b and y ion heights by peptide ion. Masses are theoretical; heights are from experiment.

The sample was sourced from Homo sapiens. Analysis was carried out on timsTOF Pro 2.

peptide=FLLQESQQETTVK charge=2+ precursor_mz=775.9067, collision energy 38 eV
261.160 = 72 (b2); 347.229 = 92 (y3); 374.244 = 73 (b3); 448.277 = 17 (y4); 502.302 = 36 (b4)
577.319 = 37 (y5); 718.377 = 100 (b6); 833.436 = 45 (y7); 920.468 = 48 (y8); 1049.511 = 44 (y9)
1177.570 = 37 (y10); 1290.654 = 30 (y11)

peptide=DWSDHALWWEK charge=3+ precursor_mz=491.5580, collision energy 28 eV
462.235 = 50 (y3); 542.764 = 86 (y8(2+)); 586.280 = 99 (y9(2+)); 648.314 = 60 (y4); 761.398 = 50 (y5)
832.435 = 100 (y6)

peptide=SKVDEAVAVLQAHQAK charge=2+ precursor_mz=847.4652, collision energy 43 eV
216.134 = 72 (b2); 315.203 = 59 (b3); 346.208 = 39 (y3); 430.230 = 25 (b4); 483.267 = 82 (y4)
554.305 = 52 (y5); 559.272 = 45 (b5); 630.309 = 93 (b6); 682.363 = 13 (y6); 729.378 = 85 (b7)
795.447 = 39 (y7); 800.415 = 53 (b8); 894.516 = 100 (y8); 899.483 = 37 (b9); 965.553 = 45 (y9)
1064.621 = 52 (y10); 1135.658 = 42 (y11); 1140.626 = 27 (b11); 1211.663 = 50 (b12); 1264.701 = 41 (y12)
1379.728 = 29 (y13)

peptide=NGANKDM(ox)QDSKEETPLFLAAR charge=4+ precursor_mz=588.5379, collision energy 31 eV
246.156 = 19 (y2); 317.193 = 20 (y3); 394.245 = 25 (y7(2+)); 430.277 = 36 (y4); 438.187 = 17 (b8(2+))
539.217 = 28 (b10(2+)); 577.346 = 100 (y5); 667.786 = 24 (b12(2+)); 681.375 = 15 (y12(2+)); 690.430 = 11 (y6)
732.307 = 6 (b13(2+)); 782.831 = 43 (b14(2+)); 787.482 = 11 (y7); 831.357 = 19 (b15(2+)); 875.368 = 8 (b8)
876.435 = 18 (y15(2+)); 887.899 = 22 (b16(2+)); 888.530 = 4 (y8); 933.949 = 5 (y16(2+)); 961.433 = 14 (b17(2+))
1053.494 = 11 (b19(2+)); 1146.615 = 12 (y10)

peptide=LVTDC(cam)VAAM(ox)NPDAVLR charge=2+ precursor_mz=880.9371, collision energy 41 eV
429.234 = 100 (b4); 458.309 = 80 (y4); 589.265 = 83 (b5); 670.388 = 76 (y6); 688.333 = 68 (b6)
784.431 = 56 (y7); 830.408 = 83 (b8); 931.467 = 53 (y8); 977.443 = 48 (b9); 1002.504 = 29 (y9)
1073.541 = 56 (y10); 1172.609 = 63 (y11); 1374.603 = 56 (b13); 1586.755 = 21 (b15)

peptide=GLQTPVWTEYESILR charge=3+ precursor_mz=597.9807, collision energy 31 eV
299.171 = 43 (b3); 401.287 = 41 (y3); 488.319 = 66 (y4); 617.362 = 46 (y5); 696.862 = 75 (y11(2+))
747.385 = 57 (y12(2+)); 780.425 = 71 (y6); 782.420 = 57 (b7); 909.468 = 46 (y7); 1010.515 = 43 (y8)
1012.510 = 100 (b9); 1196.595 = 40 (y9); 1295.663 = 28 (y10)

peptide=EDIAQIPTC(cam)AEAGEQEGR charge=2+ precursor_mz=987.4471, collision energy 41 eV
489.242 = 54 (y4); 557.257 = 43 (b5); 618.284 = 48 (y5); 670.341 = 100 (b6); 1028.472 = 44 (b9)
1304.554 = 27 (y12); 1545.696 = 33 (y14)

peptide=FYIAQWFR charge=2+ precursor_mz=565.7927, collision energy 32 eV
311.139 = 100 (b2); 424.223 = 74 (b3); 508.267 = 61 (y3); 636.325 = 42 (y4); 707.362 = 82 (y5)
820.446 = 88 (y6); 983.510 = 55 (y7)

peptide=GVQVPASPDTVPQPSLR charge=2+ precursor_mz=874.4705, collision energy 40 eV
285.156 = 100 (b3); 384.224 = 35 (b4); 472.288 = 27 (y4); 552.314 = 24 (b6); 600.346 = 18 (y5)
639.346 = 25 (b7); 697.399 = 27 (y6); 796.468 = 17 (y7); 1051.542 = 23 (b11); 1109.595 = 21 (y10)
1196.627 = 30 (y11); 1276.653 = 17 (b13); 1364.717 = 26 (y13)